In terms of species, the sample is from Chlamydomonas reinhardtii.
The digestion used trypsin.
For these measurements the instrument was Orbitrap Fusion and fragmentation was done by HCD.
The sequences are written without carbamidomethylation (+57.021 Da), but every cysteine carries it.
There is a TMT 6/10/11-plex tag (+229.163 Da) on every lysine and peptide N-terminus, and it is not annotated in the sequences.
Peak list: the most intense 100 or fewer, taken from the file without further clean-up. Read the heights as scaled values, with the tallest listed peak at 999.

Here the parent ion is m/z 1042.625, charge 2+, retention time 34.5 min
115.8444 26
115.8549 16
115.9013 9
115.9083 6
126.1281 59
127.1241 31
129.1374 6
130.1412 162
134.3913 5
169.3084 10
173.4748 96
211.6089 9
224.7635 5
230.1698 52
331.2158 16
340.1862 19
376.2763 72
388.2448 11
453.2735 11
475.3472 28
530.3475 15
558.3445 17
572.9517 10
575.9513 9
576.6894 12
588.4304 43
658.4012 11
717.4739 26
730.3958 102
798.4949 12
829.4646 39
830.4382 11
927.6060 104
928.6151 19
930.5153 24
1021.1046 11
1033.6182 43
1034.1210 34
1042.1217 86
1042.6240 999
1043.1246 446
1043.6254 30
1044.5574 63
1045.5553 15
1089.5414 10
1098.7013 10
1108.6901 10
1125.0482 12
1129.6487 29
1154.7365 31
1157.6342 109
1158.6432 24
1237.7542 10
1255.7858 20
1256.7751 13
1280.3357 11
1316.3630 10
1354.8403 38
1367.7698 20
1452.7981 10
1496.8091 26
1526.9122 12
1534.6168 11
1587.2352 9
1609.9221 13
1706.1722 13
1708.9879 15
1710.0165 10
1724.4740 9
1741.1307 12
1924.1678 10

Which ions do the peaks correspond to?
reporter ion = 126.1281; reporter ion = 127.1241; reporter ion = 129.1374; reporter ion = 130.1412; tag ion = 230.1698; b_1 = 331.2158; PIE internal = 340.1862; y_1 = 376.2763; b_2 = 388.2448; LPIE internal = 453.2735; y_2 = 475.3472; b_4 = 558.3445; y_3 = 588.4304; y_4 = 717.4739; b_6 = 730.3958; b_7 = 829.4646; y_6 = 927.6060; y_6 iso1 = 928.6151; b_8 = 930.5153; precursor-H2O++ = 1033.6182; precursor-H2O++ iso1 = 1034.1210; precursor++ = 1042.6240; precursor++ iso1 = 1043.1246; precursor++ iso2 = 1043.6254; b_10 = 1044.5574; b_10 iso1 = 1045.5553; a_11 = 1129.6487; y_9 = 1154.7365; b_11 = 1157.6342; b_11 iso1 = 1158.6432; y_10-H2O = 1237.7542; y_10 = 1255.7858; y_11 = 1354.8403; b_13 = 1367.7698; b_14 = 1496.8091; y_13 = 1526.9122; b_15 = 1609.9221; b_16 = 1708.9879

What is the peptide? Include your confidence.
#1 TGGLGDVTGGLPIELVK, 0.99

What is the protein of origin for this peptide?
Starch synthase, chloroplastic/amyloplastic (CHLRE_17g721500v5, A0A2K3CQC6), residues 92 to 108 (other genes whose proteins hold it: 1).